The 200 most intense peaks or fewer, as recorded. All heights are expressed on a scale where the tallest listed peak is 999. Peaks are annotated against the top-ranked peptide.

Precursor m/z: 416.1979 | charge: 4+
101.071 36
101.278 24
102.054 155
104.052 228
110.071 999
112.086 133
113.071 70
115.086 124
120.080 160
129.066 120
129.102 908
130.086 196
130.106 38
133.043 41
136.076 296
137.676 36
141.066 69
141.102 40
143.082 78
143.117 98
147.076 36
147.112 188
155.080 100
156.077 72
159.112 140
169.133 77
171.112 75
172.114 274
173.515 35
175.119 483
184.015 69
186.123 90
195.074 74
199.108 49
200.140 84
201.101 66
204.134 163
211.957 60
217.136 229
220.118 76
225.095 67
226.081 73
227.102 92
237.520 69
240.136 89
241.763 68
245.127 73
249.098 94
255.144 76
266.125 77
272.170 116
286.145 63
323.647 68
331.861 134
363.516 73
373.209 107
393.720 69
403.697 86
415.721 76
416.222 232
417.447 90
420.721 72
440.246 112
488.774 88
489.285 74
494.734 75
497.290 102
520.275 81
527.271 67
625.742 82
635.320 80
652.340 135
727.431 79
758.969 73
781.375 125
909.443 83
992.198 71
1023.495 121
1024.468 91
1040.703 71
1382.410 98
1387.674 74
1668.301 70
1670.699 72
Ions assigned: y1 +K (147.112), y2 +G (204.134), y4 +RE (489.285), y5 +Y (652.340), y6 +E (781.375), y7 +Q (909.443), y8 +N (1023.495), b2 +MI (245.127), y1-H2O (129.102), y1-NH3 (130.086), y2-H2O (186.123), y5-NH3 (635.320), a2 (217.136), immonium Q (101.071), immonium E (102.054), immonium M (104.052), immonium H (110.071), immonium R-NH3 (112.086), immonium Y (136.076), y1-H2O M+1 (130.106)
Call: MIEQHNQEYREGK
P(correct): 99%
Modified residues: none
Molecular formula: C69H108N22O24S
Monoisotopic mass: 1660.7628 Da
Backbone bonds with an ion: 8 of 12
Precursor neutral mass: 1660.762 Da
Order not shown by the fragments: M1-I2, E3-H5, R10-E11

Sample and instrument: Recorded for this sample: run type: standard. Method used for fragmentation: HCD. No biological sample was used; the peptides were synthesised.